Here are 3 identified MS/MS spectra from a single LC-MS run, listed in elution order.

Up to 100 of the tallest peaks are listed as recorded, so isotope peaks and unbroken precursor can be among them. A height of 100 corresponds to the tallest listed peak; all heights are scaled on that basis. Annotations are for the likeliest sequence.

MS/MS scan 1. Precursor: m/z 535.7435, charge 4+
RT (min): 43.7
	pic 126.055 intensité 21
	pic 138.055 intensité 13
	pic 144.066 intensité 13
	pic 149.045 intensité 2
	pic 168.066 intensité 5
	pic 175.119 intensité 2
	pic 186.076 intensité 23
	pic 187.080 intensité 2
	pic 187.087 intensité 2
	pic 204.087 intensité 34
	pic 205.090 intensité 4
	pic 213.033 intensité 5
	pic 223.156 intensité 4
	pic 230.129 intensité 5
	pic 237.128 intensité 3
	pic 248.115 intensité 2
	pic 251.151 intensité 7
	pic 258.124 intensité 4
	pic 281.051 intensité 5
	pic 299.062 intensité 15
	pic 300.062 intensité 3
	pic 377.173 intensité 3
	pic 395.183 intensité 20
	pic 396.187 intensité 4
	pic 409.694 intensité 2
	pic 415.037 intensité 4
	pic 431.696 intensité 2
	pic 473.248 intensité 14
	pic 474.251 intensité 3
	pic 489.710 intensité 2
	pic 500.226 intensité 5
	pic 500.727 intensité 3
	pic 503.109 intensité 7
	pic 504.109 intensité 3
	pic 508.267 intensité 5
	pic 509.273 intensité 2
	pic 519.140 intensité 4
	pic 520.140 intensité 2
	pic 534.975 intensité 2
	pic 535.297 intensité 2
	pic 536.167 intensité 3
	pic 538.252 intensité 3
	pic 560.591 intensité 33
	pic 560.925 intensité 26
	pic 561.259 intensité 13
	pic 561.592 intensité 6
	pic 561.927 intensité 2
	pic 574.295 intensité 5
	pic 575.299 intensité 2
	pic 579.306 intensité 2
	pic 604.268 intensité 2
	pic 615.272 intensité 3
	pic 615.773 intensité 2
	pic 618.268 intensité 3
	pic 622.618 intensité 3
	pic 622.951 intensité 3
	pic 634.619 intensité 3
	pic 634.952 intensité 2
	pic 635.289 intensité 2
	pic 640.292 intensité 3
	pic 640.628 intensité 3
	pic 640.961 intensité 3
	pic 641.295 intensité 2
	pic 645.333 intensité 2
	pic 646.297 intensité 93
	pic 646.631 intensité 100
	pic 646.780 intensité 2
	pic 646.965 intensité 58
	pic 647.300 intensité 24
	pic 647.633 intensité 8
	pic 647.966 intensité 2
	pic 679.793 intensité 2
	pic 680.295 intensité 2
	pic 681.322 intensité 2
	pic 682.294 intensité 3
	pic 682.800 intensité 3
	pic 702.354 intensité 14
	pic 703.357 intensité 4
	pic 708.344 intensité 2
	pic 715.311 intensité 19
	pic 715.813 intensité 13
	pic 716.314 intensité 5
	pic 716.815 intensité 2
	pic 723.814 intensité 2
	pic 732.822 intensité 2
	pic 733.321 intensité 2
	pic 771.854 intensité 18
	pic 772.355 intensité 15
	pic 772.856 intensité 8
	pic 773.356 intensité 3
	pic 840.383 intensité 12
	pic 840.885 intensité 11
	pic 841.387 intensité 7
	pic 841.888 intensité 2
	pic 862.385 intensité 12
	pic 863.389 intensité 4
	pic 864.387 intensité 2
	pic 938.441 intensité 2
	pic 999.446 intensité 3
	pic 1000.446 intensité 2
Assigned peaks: y1 +R = 175.119, y4 +PSN = 473.248, y4²⁺ = 237.128, y5 +T = 574.295, y6 +A = 645.333, y7 +G = 702.354, y8 +C[Carbamidomethyl] = 862.385, y8²⁺ = 431.696, y9 +H = 999.446, y9²⁺ = 500.226, y11²⁺ +TE = 615.272, y12²⁺ +E = 679.793, y13²⁺ +A = 715.311, y14²⁺ +L = 771.854, y15²⁺ +H = 840.383, y15³⁺ = 560.591, y16³⁺ +W = 622.618, b2 +AW = 258.124, b3 +H = 395.183, b4 +L = 508.267, b5 +A = 579.306, b6 +E = 708.344, b8 +TE = 938.441, b9²⁺ +H = 538.252, b10²⁺ +C[Carbamidomethyl] = 618.268, b11²⁺ +G = 646.780, b12²⁺ +A = 682.294, b13²⁺ +T = 732.822, b3-H2O = 377.173, b13-H2O²⁺ = 723.814, a2 = 230.129, HexNAc fragment oxonium = 138.055, HexNAc fragment oxonium = 144.066, HexNAc-2H2O oxonium = 168.066, HexNAc-H2O oxonium = 186.076, HexNAc oxonium = 204.087, Y0³⁺ = 646.297, internal-HL-CO = 223.156, internal-HL = 251.151, HexNAc-H2O oxonium+i = 187.080, HexNAc oxonium+i = 205.090, b3+i = 396.187, y4+i = 474.251, y9²⁺+i = 500.727, b4+i = 509.273, y15³⁺+i = 560.925, y15³⁺+2i = 561.259, y15³⁺+3i = 561.592, y5+i = 575.299, y11²⁺+i = 615.773, y16³⁺+i = 622.951, Y0³⁺+i = 646.631, Y0³⁺+2i = 646.965, Y0³⁺+3i = 647.300, y12²⁺+i = 680.295, b12²⁺+i = 682.800, y7+i = 703.357, y13²⁺+i = 715.813, y13²⁺+2i = 716.314, y13²⁺+3i = 716.815, b13²⁺+i = 733.321, y14²⁺+i = 772.355, y14²⁺+2i = 772.856, y14²⁺+3i = 773.356, y15²⁺+i = 840.885, y15²⁺+2i = 841.387, y15²⁺+3i = 841.888, y8+i = 863.389, y8+2i = 864.387, y9+i = 1000.446
Candidates, best first: {"AWHLAETEHC[Carbamidomethyl]GATPSNR + O-linked sugar of composition HexNAc1 (+203.079 Da) (site open)": 0.90}

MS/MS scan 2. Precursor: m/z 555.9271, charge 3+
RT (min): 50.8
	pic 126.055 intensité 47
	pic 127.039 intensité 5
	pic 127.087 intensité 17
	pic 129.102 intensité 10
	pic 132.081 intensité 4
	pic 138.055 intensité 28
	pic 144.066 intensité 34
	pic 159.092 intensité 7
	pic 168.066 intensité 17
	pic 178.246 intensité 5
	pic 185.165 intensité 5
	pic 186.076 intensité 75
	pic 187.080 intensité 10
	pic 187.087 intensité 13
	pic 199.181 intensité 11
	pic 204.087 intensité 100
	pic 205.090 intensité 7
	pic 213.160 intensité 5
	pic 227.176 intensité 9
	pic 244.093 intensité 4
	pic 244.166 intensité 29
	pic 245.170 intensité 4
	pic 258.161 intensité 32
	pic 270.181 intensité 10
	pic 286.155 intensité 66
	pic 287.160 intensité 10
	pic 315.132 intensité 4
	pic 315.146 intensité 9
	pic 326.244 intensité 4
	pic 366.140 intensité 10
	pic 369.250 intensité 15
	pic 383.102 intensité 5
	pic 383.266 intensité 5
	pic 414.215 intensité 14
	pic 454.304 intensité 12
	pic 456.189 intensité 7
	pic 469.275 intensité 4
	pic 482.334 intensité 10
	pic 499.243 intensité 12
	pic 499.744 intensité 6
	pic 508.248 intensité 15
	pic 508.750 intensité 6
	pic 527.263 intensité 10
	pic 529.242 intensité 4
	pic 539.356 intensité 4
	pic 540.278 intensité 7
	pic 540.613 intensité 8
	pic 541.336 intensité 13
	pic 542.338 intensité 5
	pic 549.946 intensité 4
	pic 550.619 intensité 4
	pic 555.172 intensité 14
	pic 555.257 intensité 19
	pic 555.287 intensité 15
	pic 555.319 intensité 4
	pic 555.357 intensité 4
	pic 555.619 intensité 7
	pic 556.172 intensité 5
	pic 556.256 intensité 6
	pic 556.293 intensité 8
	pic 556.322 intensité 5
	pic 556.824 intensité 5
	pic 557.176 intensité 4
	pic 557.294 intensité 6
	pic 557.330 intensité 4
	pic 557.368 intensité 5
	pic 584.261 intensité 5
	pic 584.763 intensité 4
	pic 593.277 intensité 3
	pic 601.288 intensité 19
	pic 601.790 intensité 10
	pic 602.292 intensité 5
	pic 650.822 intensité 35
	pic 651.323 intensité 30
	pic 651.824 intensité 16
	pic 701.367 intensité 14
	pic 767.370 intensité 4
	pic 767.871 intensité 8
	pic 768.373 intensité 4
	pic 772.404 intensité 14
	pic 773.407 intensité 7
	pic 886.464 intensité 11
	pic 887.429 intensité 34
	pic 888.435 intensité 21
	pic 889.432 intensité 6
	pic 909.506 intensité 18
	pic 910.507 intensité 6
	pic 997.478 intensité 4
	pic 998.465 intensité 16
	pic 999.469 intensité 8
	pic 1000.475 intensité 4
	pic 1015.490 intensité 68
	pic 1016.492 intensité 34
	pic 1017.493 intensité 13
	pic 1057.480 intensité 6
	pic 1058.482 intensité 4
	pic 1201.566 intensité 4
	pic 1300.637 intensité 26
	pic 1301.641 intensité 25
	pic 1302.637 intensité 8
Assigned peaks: y2 +PK = 244.166, y4 +PL = 454.304, y5 +S = 541.336, y6 +C[Carbamidomethyl] = 701.367, y7 +A = 772.404, y8 +D = 887.429, y9 +Q = 1015.490, y9²⁺ = 508.248, y10 +W = 1201.566, y10²⁺ = 601.288, b2 +VW = 286.155, b3 +Q = 414.215, b4 +D = 529.242, b9 = 1057.480, y1-H2O = 129.102, y9-H2O = 997.478, y9-NH3 = 998.465, y9-H2O²⁺ = 499.243, a2 = 258.161, HexNAc fragment oxonium = 138.055, HexNAc fragment oxonium = 144.066, HexNAc-2H2O oxonium = 168.066, HexNAc-H2O oxonium = 186.076, HexNAc oxonium = 204.087, HexHexNAc oxonium = 366.140, Y0²⁺ = 650.822, Y0 = 1300.637, internal-QD = 244.093, internal-QDA = 315.132, internal-WQ = 315.146, imm. W = 159.092, HexNAc-H2O oxonium+i = 187.080, HexNAc oxonium+i = 205.090, y2+i = 245.170, b2+i = 287.160, y9-H2O²⁺+i = 499.744, y9²⁺+i = 508.750, y5+i = 542.338, y10²⁺+i = 601.790, y10²⁺+2i = 602.292, Y0²⁺+i = 651.323, Y0²⁺+2i = 651.824, y7+i = 773.407, y8+i = 888.435, y8+2i = 889.432, y9-NH3+i = 999.469, y9-NH3+2i = 1000.475, y9+i = 1016.492, y9+2i = 1017.493, b9+i = 1058.482, Y0+i = 1301.641, Y0+2i = 1302.637
Candidates, best first: {"VWQDAC[Carbamidomethyl]S[Glycan:O-HexNAc1Hex1]PLPK": 0.90}
Share of listed intensity explained: 71% | Cleavages seen: 8 of 10 | From protein: Laminin subunit alpha-3 (LAMA3, Q16787) | Residues: 2969-2979 | Order not fixed by the main ion series: P8-L9, P10-K11

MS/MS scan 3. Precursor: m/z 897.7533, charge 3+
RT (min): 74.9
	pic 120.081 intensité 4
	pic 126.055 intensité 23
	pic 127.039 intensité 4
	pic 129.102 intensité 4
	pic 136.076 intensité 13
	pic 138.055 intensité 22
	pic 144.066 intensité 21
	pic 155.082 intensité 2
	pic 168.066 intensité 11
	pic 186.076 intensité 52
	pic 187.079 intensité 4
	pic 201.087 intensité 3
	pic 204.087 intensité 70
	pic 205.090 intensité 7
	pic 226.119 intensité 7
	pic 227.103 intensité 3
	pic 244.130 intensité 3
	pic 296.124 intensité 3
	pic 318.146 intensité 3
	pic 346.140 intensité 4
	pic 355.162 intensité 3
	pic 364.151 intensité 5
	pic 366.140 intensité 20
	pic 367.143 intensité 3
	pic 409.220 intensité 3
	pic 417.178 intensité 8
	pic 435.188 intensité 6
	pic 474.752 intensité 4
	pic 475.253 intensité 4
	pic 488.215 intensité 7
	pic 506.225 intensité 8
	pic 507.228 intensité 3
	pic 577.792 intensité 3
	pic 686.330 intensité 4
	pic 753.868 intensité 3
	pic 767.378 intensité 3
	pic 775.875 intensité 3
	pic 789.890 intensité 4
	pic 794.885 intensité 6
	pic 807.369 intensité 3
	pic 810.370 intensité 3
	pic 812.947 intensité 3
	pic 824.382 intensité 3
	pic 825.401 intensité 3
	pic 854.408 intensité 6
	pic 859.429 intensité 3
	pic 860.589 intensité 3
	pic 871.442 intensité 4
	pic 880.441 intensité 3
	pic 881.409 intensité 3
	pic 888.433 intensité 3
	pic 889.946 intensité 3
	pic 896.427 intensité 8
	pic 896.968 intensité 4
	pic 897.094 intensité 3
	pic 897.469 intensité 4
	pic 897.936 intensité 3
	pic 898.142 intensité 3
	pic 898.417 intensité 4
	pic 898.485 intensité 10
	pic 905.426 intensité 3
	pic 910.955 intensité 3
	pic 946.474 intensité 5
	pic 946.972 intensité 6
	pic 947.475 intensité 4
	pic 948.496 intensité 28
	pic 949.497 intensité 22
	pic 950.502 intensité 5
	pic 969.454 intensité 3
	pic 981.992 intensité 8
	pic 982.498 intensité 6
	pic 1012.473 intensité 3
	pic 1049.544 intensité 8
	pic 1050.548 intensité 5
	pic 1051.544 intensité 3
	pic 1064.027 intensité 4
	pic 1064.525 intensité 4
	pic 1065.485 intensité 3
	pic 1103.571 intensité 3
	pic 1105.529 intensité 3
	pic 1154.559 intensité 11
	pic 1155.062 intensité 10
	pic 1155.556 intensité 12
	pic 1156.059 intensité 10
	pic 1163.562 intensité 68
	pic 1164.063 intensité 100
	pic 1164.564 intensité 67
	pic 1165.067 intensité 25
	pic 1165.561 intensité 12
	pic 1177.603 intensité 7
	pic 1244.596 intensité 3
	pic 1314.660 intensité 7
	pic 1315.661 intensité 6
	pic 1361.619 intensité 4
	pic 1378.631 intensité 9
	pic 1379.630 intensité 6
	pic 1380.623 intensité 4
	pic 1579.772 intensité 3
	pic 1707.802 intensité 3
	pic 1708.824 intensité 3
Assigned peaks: y3 +SFR = 409.220, y8 = 948.496, y8²⁺ = 474.752, y9 +T = 1049.544, y10 +Q = 1177.603, y11 +H = 1314.660, y13²⁺ +TY = 789.890, y14 +E = 1707.802, y14²⁺ = 854.408, y15²⁺ +I = 910.955, y16²⁺ +A = 946.474, y17²⁺ +A = 981.992, b2 +EA = 201.087, b3 +Y = 364.151, b4 +A = 435.188, b5 +A = 506.225, b9 = 1012.473, b12 +HQT = 1378.631, b3-H2O = 346.140, b4-H2O = 417.178, b5-H2O = 488.215, HexNAc fragment oxonium = 138.055, HexNAc fragment oxonium = 144.066, HexNAc-2H2O oxonium = 168.066, HexNAc-H2O oxonium = 186.076, HexNAc oxonium = 204.087, HexHexNAc oxonium = 366.140, Y0²⁺ = 1163.562, imm. F = 120.081, imm. Y = 136.076, HexNAc-H2O oxonium+i = 187.079, HexNAc oxonium+i = 205.090, HexHexNAc oxonium+i = 367.143, y8²⁺+i = 475.253, b5+i = 507.228, y16²⁺+i = 946.972, y16²⁺+2i = 947.475, y8+i = 949.497, y8+2i = 950.502, y17²⁺+i = 982.498, y9+i = 1050.548, y9+2i = 1051.544, Y0²⁺+i = 1164.063, Y0²⁺+2i = 1164.564, Y0²⁺+3i = 1165.067, y11+i = 1315.661, b12+i = 1379.630, b12+2i = 1380.623
Candidates, best first: {"EAYAAIETYHQTPPPTFSFR and O-linked sugar of composition HexNAc1Hex1 (+365.132 Da), position not fixed by the fragments": 0.90}

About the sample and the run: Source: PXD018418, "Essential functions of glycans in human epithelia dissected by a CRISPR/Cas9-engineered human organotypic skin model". organism=Homo sapiens. Cell lysis in RapiGest, reduction/alkylation, trypsin/chymotrypsin/Glu-C digestion, C18 cleanup, neuraminidase, Jacalin LWAC enrichment of O-GalNAc glycopeptides, high-pH reversed-phase fractionation; Orbitrap Fusion Lumos with ETD/HCD. The sample: run type: fraction series; strain: N/TERT-1 keratinocytes; material: cells; medium: Keratinocyte Serum-free Medium; extract: Jacalin LWAC O-GalNAc glycopeptide enrichment after neuraminidase; fraction: high pH fraction 3. Digestion of the proteins employed trypsin. Measurements were performed with Orbitrap Fusion Lumos as the instrument.